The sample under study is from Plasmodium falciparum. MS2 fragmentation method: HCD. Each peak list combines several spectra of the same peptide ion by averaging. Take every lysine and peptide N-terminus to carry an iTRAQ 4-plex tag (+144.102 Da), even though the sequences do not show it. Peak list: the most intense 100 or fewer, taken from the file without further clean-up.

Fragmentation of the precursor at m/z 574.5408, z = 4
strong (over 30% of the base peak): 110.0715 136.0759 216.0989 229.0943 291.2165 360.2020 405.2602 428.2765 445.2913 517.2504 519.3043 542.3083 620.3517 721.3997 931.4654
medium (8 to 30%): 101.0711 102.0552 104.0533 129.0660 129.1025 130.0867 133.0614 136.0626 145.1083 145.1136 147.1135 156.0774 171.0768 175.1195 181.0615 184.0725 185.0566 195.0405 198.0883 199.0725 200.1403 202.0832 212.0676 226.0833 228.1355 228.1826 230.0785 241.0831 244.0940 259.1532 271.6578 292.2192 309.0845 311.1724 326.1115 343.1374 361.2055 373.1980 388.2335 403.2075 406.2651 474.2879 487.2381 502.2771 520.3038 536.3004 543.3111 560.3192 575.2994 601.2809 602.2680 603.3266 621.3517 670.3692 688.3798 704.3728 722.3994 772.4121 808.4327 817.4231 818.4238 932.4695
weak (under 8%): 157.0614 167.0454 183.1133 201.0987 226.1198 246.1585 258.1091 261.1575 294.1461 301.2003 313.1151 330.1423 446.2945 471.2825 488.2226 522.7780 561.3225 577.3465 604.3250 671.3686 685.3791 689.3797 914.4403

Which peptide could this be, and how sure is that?
TNISQENITNNNSTTNNK
Estimated probability: 99%

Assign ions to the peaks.
101.0711 [imm(Q)], 102.0552 [imm(E)], 145.1083 [tag ion], 184.0725 [NS-H2O internal], 198.0883 [SQ-H2O internal], 200.1403 [NI-CO internal], 201.0987 [NN-CO internal], 202.0832 [NS internal], 216.0989 [SQ internal], 226.0833 [EN-H2O internal], 228.1355 [NI internal], 229.0943 [NN internal], 244.0940 [EN internal], 246.1585 [b1], 258.1091 [QE internal], 291.2165 [y1], 292.2192 [y1 isotope], 330.1423 [TNN internal], 343.1374 [NNN internal], 360.2020 [b2], 361.2055 [b2 isotope], 388.2335 [y2-NH3], 405.2602 [y2], 406.2651 [y2 isotope], 445.2913 [a3], 446.2945 [a3 isotope], 502.2771 [y3-NH3], 519.3043 [y3], 520.3038 [y3 isotope], 542.3083 [b4-H2O], 543.3111 [b4-H2O isotope], 560.3192 [b4], 561.3225 [b4 isotope], 603.3266 [y4-NH3], 604.3250 [y4-NH3 isotope], 620.3517 [y4], 621.3517 [y4 isotope], 670.3692 [b5-H2O], 671.3686 [b5-H2O isotope], 688.3798 [b5], 689.3797 [b5 isotope], 704.3728 [y5-NH3], 721.3997 [y5], 722.3994 [y5 isotope], 808.4327 [y6], 817.4231 [b6], 818.4238 [b6 isotope], 914.4403 [b7-NH3], 931.4654 [b7], 932.4695 [b7 isotope]

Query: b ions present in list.
b1, b2, b4, b5, b6 and b7.

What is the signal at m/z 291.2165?
m/z 291.2165 is assigned as y1, that is, the last residue (K), charge 1+.